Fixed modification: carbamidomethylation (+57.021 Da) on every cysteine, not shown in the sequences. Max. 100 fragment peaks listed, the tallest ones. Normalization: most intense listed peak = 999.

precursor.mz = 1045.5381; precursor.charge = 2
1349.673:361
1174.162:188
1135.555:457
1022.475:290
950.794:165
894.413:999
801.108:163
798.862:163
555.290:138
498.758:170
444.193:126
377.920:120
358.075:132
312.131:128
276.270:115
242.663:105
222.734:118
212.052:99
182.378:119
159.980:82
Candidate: VLTGTGNVNVIQPDYAMAAR (prob. 60%); anything else (prob. 40%)
Precursor neutral mass: 2089.062 Da
Fragment assignments:
894.413 y8
1022.475 y9
1135.555 y10

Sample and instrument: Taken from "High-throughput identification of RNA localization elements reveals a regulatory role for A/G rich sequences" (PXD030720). Sampled organism(s): Mus musculus. Experimental condition: material: RNA pull-down eluate from differentiated neuronal cell lysate; extract: desthiobiotinylated RNA affinity purification. For digestion, trypsin was used. Instrument of acquisition: Q Exactive HF. The software merged each recognised isotope cluster into one peak at charge 1.